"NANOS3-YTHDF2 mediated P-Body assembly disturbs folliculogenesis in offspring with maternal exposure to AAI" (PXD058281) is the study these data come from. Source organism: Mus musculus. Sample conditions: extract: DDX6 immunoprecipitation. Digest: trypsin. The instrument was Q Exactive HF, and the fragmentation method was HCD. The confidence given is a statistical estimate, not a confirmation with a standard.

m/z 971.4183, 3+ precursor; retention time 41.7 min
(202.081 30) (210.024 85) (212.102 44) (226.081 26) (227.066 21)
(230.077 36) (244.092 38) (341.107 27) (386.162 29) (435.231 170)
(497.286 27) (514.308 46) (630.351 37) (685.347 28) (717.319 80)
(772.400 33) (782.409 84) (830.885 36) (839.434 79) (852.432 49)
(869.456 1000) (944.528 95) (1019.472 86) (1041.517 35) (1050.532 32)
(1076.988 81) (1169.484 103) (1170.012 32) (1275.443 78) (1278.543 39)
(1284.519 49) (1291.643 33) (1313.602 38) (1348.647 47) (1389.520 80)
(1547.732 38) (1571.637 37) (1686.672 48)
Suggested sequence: NDQDTWDYTNPNLSGQGDPGSNPNKR with a sodium ion in place of a proton (+21.982 Da); the site is not settled
Estimated confidence: possible
Annotation: 869.456 is y_8, 435.231 is y_8^2+, 1076.988 is y_20^2+, 1275.443 is b_10, 852.432 is y_8-NH3, 1686.672 is b_14, 514.308 is y_4, 212.102 is NP internal, 244.092 is DQ internal, 1313.602 is y_13, 230.077 is b_2, 1041.517 is y_10, 772.400 is y_7, 1170.012 is y_21^2+, 202.081 is a_2, 497.286 is y_4-NH3, 341.107 is b_3-NH3